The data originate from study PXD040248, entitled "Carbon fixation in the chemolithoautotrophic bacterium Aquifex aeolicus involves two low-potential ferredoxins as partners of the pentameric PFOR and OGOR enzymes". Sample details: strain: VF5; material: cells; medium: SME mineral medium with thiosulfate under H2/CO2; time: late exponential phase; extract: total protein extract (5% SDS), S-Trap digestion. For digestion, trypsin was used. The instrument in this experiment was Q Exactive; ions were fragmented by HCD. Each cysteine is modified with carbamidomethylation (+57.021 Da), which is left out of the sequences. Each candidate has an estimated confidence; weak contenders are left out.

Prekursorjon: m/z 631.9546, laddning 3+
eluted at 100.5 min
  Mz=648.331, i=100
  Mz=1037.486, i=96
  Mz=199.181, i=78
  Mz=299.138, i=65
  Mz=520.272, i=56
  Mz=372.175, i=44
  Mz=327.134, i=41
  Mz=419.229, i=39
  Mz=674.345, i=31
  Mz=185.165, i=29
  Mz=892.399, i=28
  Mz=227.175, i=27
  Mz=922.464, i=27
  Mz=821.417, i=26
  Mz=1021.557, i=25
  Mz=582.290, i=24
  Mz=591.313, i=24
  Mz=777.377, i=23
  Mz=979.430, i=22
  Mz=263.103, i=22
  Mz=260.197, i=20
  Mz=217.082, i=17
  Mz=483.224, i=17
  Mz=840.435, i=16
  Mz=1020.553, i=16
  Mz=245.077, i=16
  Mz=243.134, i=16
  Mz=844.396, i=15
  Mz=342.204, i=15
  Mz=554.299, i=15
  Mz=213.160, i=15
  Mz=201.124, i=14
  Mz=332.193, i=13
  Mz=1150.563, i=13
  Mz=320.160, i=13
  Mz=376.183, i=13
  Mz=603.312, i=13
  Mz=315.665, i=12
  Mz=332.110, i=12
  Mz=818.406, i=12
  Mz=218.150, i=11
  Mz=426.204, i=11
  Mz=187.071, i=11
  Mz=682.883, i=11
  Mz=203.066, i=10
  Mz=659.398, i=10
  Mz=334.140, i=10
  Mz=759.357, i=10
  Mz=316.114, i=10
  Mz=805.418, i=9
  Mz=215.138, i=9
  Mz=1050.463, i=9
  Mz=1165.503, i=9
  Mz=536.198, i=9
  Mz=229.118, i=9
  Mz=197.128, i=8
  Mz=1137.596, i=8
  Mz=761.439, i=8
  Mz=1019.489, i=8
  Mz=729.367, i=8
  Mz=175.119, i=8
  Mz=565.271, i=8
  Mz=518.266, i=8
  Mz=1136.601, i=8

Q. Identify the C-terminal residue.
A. The residue is lysine (K).

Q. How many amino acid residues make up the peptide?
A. A total of 18 residues.

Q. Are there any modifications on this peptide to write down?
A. No reportable modification.

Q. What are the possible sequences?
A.
#1 YYVGVFDASDEGATSNAK - very strong

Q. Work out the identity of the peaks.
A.
- 187.07: int DA
- 201.12: y2-NH3
- 203.07: int SD
- 217.08: int DE-CO
- 218.15: y2
- 245.08: int DE
- 263.10: int FD
- 299.14: a2
- 315.67: y7-H2O++
- 320.16: int YVG
- 327.13: b2
- 332.11: int SDE
- 332.19: y3
- 334.14: int FDA
- 419.23: y4
- 426.20: b3
- 483.22: b4
- 520.27: y5
- 554.30: a5
- 582.29: b5
- 591.31: y6
- 648.33: y7
- 729.37: b6
- 759.36: y8-H2O
- 777.38: y8
- 844.40: b7
- 892.40: y9
- 979.43: y10
- 1050.46: y11
- 1165.50: y12
Probably mixed in: LLDTFANLNDK (2+, m/z 632.33): b2 227.18, b3 342.20, y3 376.18, y5 603.31, y6 674.35, y7 821.42, y8 922.46, y9 1037.49